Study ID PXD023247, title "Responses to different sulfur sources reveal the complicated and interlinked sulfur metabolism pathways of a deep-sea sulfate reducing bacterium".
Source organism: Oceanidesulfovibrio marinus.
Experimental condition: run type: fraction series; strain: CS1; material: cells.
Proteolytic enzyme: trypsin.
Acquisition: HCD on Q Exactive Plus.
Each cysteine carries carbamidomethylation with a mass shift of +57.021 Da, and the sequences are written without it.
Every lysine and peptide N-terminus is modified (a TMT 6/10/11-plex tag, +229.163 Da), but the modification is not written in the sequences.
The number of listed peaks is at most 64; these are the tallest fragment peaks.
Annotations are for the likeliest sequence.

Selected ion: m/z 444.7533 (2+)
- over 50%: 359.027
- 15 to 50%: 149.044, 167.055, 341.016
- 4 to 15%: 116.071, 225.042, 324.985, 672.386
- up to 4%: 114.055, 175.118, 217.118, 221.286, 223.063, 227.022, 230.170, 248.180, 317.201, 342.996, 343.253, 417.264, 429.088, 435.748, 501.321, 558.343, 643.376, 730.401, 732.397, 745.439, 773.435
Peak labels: 116.071 [y1 +P], 217.118 [y2 +T], 343.253 [b1 +I], 501.321 [b3 +GT], 558.343 [b4 +G], 672.386 [b5 +N], 773.435 [b6 +T], 745.439 [a6], 435.748 [precursor-H2O²⁺], 230.170 [whole tag]
First choice: IGTGNTP, strong, 90%
Modified residues: only the fixed ones | Elemental formula: C35[13C]4H66N9[15N]O13 | Theoretical neutral mass: 887.4915 Da | Bond coverage: 5 of 6 | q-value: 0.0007 | Protein: Cyclophilin-like domain-containing protein (DQK91_16420, A0A6P1ZD12) | Location: 272-278 | Organism: Oceanidesulfovibrio marinus | Residues whose order the peaks leave open: G2-T3